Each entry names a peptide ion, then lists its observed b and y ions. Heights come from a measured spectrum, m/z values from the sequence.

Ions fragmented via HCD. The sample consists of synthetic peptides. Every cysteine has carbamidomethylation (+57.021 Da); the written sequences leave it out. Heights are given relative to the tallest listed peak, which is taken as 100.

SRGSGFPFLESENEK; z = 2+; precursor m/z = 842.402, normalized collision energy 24
147.113 34 y1
244.140 13 b2
276.155 16 y2
390.198 31 y3
592.284 64 b6
606.273 61 y5
769.350 59 b14++
836.405 29 b8
949.489 53 b9
1078.532 100 b10
1092.521 60 y9
1294.606 38 b12
1440.664 24 y13
1537.692 34 b14

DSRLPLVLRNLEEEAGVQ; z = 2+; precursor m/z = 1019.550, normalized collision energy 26
147.076 5 y1
246.145 1 y2
303.166 1 y3
359.167 3 b3
472.251 1 b4
582.846 1 b10++
632.289 1 y6
703.909 6 b12++
768.431 6 b13++
781.457 1 b7
832.952 12 b14++
868.471 3 b15++
896.981 1 b16++
946.515 10 b17++
962.037 100 y17++

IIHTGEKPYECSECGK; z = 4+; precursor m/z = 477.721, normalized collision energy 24
147.113 5 y1
182.586 2 y3++
204.134 11 y2
227.175 5 b2
233.145 1 b4++
247.107 2 y4++
290.623 6 y5++
326.177 2 b6++
364.165 55 y3
364.234 14 b3
370.639 12 y6++
390.205 17 b10+++
443.548 9 b11+++
465.282 3 b4
493.208 42 y4
520.282 10 b9++
561.236 34 y14+++
565.218 4 y9++
568.917 1 b14+++
580.240 77 y5
584.803 51 b10++
587.924 4 b15+++
598.931 100 y15+++
629.266 3 y10++
651.346 7 b6
664.819 23 b11++
693.787 3 y11++
708.335 12 b12++
722.298 7 y12++
740.270 23 y6
772.821 28 y13++
779.441 2 b7
841.351 2 y14++
869.313 1 y7
1129.429 3 y9

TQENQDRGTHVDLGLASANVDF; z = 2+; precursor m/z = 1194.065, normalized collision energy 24
652.294 10 y6
691.308 5 b12++
716.285 8 b6
723.331 12 y7
747.850 5 b13++
776.361 7 b14++
832.903 12 b15++
836.415 4 y8
836.426 4 y16++
868.422 22 b16++
872.386 8 b7
893.436 14 y9
911.938 15 b17++
947.456 18 b18++
1004.478 48 b19++
1006.520 14 y10
1014.990 7 y19++
1030.455 6 b9
1054.012 85 b20++
1079.512 5 y20++
1111.525 100 b21++
1121.547 13 y11
1167.514 15 b10
1220.616 5 y12
1266.582 28 b11
1381.609 18 b12
1494.693 16 b13
1551.715 5 b14
1664.799 9 b15
1671.845 8 y16
1735.836 12 b16